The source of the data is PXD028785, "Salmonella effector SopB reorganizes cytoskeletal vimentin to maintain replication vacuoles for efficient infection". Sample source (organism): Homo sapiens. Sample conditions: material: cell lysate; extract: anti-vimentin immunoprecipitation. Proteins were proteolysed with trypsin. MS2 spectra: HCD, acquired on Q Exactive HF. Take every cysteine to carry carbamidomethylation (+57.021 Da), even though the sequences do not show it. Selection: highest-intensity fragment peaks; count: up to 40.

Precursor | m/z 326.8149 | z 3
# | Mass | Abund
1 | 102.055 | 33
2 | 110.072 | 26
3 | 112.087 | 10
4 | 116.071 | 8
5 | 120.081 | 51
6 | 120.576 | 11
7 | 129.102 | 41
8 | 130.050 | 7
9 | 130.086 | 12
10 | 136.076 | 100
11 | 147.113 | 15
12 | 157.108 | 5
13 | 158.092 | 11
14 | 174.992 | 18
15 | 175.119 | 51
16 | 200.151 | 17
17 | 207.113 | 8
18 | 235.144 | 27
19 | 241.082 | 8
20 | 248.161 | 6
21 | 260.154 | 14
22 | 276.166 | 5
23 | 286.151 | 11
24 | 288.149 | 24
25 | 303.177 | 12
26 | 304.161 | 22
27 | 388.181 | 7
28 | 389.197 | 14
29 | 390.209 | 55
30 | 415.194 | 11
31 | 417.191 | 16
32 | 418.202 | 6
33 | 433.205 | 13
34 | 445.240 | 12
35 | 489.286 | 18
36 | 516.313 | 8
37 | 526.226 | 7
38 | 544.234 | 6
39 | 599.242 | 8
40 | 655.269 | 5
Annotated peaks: y1 (175.119); y2 (304.161); y3 (433.205); b2 (288.149); b3 (417.191); y1-H2O (157.108); y1-NH3 (158.092); y2-H2O (286.151); y3-H2O (415.194); y4-H2O (544.234); a2 (260.154); a3 (389.197); imm. E (102.055); imm. R-NH3 (112.087)
Shortlist:
* RMEEEER 0.99
PTMs: none
Formula: C37H63N13O16S
Calculated monoisotopic mass: 977.4236 Da
Precursor error: -0.8 ppm
Backbone bonds with an ion: 5 of 6
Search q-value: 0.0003
Measured neutral mass: 977.423 Da